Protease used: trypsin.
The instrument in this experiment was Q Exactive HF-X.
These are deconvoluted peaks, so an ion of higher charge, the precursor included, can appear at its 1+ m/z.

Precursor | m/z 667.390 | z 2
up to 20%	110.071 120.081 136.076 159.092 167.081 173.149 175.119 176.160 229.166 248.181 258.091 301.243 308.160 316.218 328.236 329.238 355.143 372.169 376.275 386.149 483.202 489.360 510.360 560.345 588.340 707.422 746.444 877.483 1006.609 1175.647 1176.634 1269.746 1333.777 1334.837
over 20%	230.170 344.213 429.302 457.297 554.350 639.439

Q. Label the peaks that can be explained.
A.
376.28,y1
489.36,y2
746.44,y4
877.48,y5
329.24,b1
457.30,b2
588.34,b3
301.24,a1
429.30,a2
560.35,a3
1333.78,p
258.09,int(PC[+57.0215])
230.17,intact tag

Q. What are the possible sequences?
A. [+229.1629]-VQMPC[+57.0215]LK[+229.1629] - 95%

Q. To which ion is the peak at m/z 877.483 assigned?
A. m/z 877.483 is due to y5, that is, the last 5 residues (MPCLK), charge 1+.

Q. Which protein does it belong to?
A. Protein AHNAK2 (AHNAK2, Q8IVF2), residues 4219 to 4225.

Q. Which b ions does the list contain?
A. b1, b2 and b3.

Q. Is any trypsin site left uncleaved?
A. No.